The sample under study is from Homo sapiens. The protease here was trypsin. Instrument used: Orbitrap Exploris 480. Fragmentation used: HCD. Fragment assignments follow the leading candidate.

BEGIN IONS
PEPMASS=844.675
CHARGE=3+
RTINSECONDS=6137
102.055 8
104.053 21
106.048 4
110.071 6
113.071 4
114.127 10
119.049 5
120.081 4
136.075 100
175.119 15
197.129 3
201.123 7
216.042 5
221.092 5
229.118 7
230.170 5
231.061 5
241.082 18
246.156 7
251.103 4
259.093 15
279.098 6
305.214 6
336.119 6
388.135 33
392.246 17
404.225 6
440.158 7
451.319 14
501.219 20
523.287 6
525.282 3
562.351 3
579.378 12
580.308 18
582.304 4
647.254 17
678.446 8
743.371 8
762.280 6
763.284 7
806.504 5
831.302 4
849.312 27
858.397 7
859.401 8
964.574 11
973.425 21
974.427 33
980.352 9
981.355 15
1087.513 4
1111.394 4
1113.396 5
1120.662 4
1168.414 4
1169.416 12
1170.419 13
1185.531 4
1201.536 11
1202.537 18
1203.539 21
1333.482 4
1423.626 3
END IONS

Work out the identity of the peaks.
104.05  Imm-M
136.08  Imm-Y
175.12  y1
201.12  internal-DL-CO
216.04  Imm-Y(ph)
221.09  internal-GY
229.12  internal-DL
231.06  internal-DD
246.16  y2
251.10  internal-YD-CO
279.10  internal-YD
305.21  whole tag
336.12  internal-GYD
392.25  b1
404.23  y4
523.29  b2
580.31  b3
647.25  y5
743.37  b4
762.28  y6
831.30  y7-H2O
849.31  y7
858.40  b5
973.43  b6
980.35  y8
1111.39  y9
1168.41  y10
1201.54  b8

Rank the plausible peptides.
(+304.21)-SMGYDDLDYGMMSDY(+79.97)GTAR
Estimated probability: 99%

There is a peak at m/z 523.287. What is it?
Peak at m/z 523.287, assigned b2: the first 2 residues (SM), charge 1+.

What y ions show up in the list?
y1, y2, y4, y5, y6, y7, y8, y9 and y10.

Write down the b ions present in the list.
b1, b2, b3, b4, b5, b6 and b8.

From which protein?
Catenin delta-1 (CTNND1, O60716), residues 288 to 306.